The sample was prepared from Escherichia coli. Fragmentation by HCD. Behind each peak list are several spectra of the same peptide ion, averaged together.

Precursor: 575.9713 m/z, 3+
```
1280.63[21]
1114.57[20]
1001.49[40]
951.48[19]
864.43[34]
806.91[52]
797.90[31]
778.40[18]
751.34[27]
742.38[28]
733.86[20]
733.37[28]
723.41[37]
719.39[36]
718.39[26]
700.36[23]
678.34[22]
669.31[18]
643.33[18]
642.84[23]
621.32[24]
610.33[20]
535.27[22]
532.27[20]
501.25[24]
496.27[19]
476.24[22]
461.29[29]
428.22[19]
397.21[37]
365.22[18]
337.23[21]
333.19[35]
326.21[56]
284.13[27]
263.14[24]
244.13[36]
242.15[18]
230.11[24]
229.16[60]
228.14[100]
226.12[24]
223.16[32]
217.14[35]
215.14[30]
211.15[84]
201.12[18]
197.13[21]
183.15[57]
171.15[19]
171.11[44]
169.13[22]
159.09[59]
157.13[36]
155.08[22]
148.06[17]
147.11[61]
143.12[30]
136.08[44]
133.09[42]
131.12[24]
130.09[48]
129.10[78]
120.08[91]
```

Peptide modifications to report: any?
No modification to report.

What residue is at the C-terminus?
Residue: lysine (K).

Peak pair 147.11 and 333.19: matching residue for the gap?
The match is tryptophan (W): gap 186.08, residue mass 186.08.

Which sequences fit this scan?
* LGGVDGLLHITDMAWK | confident

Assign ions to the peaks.
ion	m/z
b3	228.14
y1-H2O	129.10
y1	147.11
W immonium	159.09
y15(2+)	806.91
y1-NH3	130.09
b2	171.11
y8	1001.49
y2	333.19
y7	864.43
y15-H2O(2+)	797.90
a2	143.12
y6	751.34
y8(2+)	501.25
y11(2+)	642.84
y12(2+)	700.36
y4	535.27
y9	1114.57
y14(2+)	778.40

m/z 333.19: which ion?
The identity of the m/z 333.19 peak is y2: the last 2 residues (WK), charge 1+.

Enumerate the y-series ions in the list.
y1, y2, y4, y6, y7, y8, y9, y11, y12, y14 and y15.